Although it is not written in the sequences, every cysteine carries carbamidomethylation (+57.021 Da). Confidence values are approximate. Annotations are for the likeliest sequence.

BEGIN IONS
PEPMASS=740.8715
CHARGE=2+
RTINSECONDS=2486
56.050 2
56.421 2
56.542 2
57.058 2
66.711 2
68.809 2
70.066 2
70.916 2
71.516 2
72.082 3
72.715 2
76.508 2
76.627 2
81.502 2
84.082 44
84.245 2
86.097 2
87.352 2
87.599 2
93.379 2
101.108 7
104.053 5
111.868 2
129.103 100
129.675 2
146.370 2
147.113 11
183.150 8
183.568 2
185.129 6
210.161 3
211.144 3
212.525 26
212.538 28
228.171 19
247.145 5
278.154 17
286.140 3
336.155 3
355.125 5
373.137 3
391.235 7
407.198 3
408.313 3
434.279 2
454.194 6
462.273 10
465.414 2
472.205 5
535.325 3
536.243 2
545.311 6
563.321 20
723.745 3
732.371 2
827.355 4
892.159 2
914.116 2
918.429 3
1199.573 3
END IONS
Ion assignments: 70.07 -> immonium P; 72.08 -> immonium V; 84.08 -> immonium K-NH3; 101.11 -> a_1; 104.05 -> immonium M; 129.10 -> y_1-H2O; 147.11 -> y_1; 210.16 -> b_2-H2O; 211.14 -> b_2-NH3; 228.17 -> b_2; 278.15 -> y_2; 286.14 -> int(GVE); 336.16 -> int(YAT); 391.24 -> b_3; 407.20 -> y_3; 434.28 -> a_4; 462.27 -> b_4; 535.33 -> a_5; 536.24 -> y_4; 545.31 -> b_5-H2O; 563.32 -> b_5; 918.43 -> y_8
Potential peptides: {"KVYATPGVEEEMK": 0.99}
Elemental formula: C65H105N15O22S
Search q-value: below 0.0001
Taxon: Cryptococcus neoformans
Precursor neutral mass: 1479.728 Da
Order not fixed by the main ion series: K1-V2, P6-E9

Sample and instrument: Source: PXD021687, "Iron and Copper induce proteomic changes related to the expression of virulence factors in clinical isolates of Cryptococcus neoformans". Sample from Cryptococcus neoformans VNI. Sample conditions: strain: clinical isolate 2807 (VNI); material: cytoplasmic protein extract of yeast cells; medium: minimal medium. Digestion protease: trypsin. The measurements were made on Q Exactive HF.